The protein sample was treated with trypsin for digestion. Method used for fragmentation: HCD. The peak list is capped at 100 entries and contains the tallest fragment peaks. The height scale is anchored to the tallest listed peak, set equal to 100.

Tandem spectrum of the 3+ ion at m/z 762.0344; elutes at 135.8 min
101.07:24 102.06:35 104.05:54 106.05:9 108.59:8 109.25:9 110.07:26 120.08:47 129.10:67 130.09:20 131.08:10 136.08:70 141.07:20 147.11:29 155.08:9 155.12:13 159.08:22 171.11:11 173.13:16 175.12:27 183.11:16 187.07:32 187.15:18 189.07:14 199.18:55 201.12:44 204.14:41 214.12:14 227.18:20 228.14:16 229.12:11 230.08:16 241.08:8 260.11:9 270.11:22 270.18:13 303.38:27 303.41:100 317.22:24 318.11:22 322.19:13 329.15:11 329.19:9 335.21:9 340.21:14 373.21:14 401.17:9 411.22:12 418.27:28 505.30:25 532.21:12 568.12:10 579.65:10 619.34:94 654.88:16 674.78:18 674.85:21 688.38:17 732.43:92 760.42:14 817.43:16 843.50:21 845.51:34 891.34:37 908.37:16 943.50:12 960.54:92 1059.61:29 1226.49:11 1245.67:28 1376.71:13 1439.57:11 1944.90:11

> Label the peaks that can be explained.
y1+ at 147.11; y2+ at 204.14; y3+ at 317.22; y4+ at 418.27; y5+ at 505.30; y6+ at 619.34; y7+ at 732.43; y8+ at 845.51; y9+ at 960.54; y10+ at 1059.61; y12+ at 1245.67; y13+ at 1376.71; b2+ at 159.08; b8+ at 908.37; b13+ at 1439.57; y1-H2O+ at 129.10; y1-NH3+ at 130.09; y4-NH3++ at 201.12; y9-NH3+ at 943.50; b2-H2O+ at 141.07; b3-H2O+ at 270.11; b8-NH3+ at 891.34; a2+ at 131.08; int. LG at 171.11; int. GE at 187.07; int. MG at 189.07; int. II-CO at 199.18; int. NV at 214.12; int. II at 227.18; int. IN at 228.14; int. EV at 229.12; int. DN at 230.08; int. MGE at 318.11; int. DNV at 329.15; int. GEVD at 401.17; imm(E) at 102.06; imm(M) at 104.05; imm(Y) at 136.08

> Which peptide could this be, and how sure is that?
GTEEYDNVMGEVDIINSTLGK (confidence 90%)

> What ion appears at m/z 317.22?
m/z: 317.22 | Ion: y3+ | Description: the last 3 residues (LGK), charge 1+

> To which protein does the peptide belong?
2-amino-3-ketobutyrate coenzyme A ligase, mitochondrial (Gcat, Q9VTN9), residues 243 to 263.